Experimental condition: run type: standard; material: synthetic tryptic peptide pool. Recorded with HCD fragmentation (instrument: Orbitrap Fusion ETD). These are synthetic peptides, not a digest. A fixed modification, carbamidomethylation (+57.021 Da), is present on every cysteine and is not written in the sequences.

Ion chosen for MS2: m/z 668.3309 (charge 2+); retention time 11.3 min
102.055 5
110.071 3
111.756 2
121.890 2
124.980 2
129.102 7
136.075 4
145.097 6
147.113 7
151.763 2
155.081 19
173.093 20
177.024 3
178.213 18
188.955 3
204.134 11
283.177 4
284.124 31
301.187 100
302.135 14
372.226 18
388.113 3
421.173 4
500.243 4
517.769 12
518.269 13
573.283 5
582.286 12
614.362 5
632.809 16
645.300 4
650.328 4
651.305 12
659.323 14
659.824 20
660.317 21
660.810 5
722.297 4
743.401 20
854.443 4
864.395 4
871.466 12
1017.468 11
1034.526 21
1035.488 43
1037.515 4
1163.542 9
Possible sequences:
1) ATEYQENKAPGK: high, 99%
Modifications: none
Chemical formula: C57H90N16O21
Mass error: +0.5 ppm
Share of listed intensity explained: 87%
Matched peaks: 102.06: immonium E, 129.10: y1-H2O, 136.08: immonium Y, 145.10: a2, 147.11: y1, 155.08: b2-H2O, 173.09: b2, 204.13: y2, 283.18: y3-H2O, 284.12: b3-H2O, 301.19: y3, 302.14: b3, 372.23: y4, 421.17: internal EYQ, 500.24: internal QENK, 517.77: y9^2, 518.27: y9^2 13C, 573.28: y10-H2O^2, 582.29: y10^2, 614.36: y6, 632.81: y11^2, 659.32: precursor-H2O^2, 659.82: precursor-NH3^2, 660.32: precursor-NH3^2 13C, 660.81: precursor-NH3^2 13C2, 722.30: b6, 743.40: y7, 854.44: y8-NH3, 871.47: y8, 1017.47: b9-H2O, 1034.53: y9, 1035.49: b9